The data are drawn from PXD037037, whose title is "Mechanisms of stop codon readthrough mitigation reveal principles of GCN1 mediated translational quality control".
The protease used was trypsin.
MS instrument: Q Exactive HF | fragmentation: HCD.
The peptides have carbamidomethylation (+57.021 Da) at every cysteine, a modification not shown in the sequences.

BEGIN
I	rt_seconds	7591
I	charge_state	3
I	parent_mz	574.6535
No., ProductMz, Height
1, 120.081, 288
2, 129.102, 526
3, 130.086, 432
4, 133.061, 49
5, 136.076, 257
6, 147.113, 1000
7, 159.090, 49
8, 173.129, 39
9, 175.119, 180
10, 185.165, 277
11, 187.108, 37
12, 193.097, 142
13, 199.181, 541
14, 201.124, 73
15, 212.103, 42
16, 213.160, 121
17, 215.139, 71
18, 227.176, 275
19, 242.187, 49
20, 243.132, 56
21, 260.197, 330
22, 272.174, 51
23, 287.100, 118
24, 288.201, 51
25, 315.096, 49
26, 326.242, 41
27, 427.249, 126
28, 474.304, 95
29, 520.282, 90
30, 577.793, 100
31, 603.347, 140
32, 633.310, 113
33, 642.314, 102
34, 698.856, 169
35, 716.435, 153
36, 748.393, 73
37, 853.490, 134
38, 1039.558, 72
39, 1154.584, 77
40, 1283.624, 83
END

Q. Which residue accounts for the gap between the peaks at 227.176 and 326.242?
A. Gap: 99.066 | Match: valine (V) | Residue mass: 99.068

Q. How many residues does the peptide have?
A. It has 15 residues.

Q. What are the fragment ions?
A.
m/z 175.119: y1 +R
m/z 288.201: y2 +I
m/z 474.304: y4 +SV
m/z 603.347: y5 +E
m/z 716.435: y6 +L
m/z 853.490: y7 +H
m/z 427.249: y7++
m/z 1039.558: y9 +GE
m/z 520.282: y9++
m/z 1154.584: y10 +D
m/z 577.793: y10++
m/z 1283.624: y11 +E
m/z 642.314: y11++
m/z 698.856: y12++ +L
m/z 748.393: y13++ +V
m/z 227.176: b2 +II
m/z 326.242: b3 +V
m/z 633.310: y11-H2O++
m/z 199.181: a2

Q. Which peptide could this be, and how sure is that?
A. IIVLEDGEHLESVIR (confident, 99%)

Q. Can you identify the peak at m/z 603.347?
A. For m/z 603.347, the assignment is y5: the last 5 residues (ESVIR), charge 1+.